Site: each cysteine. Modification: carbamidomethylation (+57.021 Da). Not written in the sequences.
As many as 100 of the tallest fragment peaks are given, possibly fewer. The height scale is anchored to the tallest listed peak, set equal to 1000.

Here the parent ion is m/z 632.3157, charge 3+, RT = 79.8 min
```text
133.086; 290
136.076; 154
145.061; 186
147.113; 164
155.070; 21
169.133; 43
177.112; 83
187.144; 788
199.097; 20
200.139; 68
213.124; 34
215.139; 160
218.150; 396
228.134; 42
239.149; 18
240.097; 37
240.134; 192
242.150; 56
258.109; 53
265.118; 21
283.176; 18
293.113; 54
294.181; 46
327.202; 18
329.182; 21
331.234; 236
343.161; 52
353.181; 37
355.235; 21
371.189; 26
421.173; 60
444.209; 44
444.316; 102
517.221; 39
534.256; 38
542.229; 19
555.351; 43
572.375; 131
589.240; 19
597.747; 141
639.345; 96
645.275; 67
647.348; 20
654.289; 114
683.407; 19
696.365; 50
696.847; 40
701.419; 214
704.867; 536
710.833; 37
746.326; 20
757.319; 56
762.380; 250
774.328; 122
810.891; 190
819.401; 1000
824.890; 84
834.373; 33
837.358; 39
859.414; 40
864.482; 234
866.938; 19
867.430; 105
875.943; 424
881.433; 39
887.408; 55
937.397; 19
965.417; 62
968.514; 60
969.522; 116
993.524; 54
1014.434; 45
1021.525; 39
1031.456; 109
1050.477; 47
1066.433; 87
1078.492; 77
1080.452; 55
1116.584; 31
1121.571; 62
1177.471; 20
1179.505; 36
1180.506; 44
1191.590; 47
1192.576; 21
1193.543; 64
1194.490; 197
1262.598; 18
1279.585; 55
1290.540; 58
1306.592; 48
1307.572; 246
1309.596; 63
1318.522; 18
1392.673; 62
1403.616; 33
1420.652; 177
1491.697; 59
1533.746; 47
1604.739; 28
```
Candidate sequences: {"(+43.01)-TLNDMRQEYEQLIAK": 0.99}
PTMs: carbamylation on the N-terminus; Molecular formula: C80H131N23O28S; Calculated mass: 1893.9255 Da; Source protein: Keratin, type I cytoskeletal 9 (KRT9, P35527); Measured neutral mass: 1893.925 Da
Marked peaks: 147.113 y1; 218.150 y2; 331.234 y3; 444.316 y4; 572.375 y5; 701.419 y6; 864.482 y7; 993.524 y8; 639.345 y10^2; 704.867 y11^2; 762.380 y12^2; 819.401 y13^2; 875.943 y14^2; 145.061 b1; 1031.456 b8; 200.139 y2-H2O; 555.351 y5-NH3; 683.407 y6-H2O; 810.891 y13-NH3^2; 866.938 y14-H2O^2; 867.430 y14-NH3^2; 240.134 b2-H2O; 1014.434 b8-NH3; 228.134 internal-LN; 240.097 internal-QE-H2O; 242.150 internal-QL; 258.109 internal-QE; 265.118 internal-EY-CO; 293.113 internal-EY; 343.161 internal-LND; 353.181 internal-EQL-H2O; 355.235 internal-QLI; 371.189 internal-EQL; 421.173 internal-QEY; 517.221 internal-NDMR; 534.256 internal-YEQL; 136.076 immonium Y

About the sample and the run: Sample from Homo sapiens. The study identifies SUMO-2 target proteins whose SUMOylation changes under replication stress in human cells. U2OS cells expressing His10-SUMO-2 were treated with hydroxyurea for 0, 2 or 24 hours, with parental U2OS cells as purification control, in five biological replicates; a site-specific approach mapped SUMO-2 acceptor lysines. Recorded for this sample: strain: U2OS; treatment: hydroxyurea; time: 2 h; extract: His10-SUMO-2 conjugate purification (denaturing). Proteins were cut into peptides with trypsin. Precursors were fragmented using HCD.